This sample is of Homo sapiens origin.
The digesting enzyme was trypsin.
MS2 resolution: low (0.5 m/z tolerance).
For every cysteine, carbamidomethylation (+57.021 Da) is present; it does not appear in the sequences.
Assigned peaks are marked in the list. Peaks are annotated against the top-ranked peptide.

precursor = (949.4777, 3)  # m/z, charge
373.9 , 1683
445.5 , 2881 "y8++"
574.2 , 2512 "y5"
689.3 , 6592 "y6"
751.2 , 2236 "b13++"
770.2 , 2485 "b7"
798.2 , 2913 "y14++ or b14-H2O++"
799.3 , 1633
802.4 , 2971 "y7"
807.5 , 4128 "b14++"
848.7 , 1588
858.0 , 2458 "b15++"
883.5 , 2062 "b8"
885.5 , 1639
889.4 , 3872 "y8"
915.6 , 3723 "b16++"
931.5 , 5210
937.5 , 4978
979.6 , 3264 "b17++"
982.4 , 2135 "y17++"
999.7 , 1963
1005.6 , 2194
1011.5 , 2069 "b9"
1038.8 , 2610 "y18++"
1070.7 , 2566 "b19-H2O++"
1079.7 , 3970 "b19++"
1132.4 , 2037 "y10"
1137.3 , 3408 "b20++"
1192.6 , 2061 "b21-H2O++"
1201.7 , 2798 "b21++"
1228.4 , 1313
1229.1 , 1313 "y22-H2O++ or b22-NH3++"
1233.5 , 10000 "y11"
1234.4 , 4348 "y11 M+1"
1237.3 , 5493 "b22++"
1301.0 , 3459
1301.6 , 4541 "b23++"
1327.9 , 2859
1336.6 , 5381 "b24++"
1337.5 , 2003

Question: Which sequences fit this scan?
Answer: KQDIGDILQQIM(ox)TITDQSLDEAQAR (prob. 99%)

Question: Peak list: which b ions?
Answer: b7, b8, b9, b13, b14, b15, b16, b17, b19, b20, b21, b22, b23 and b24.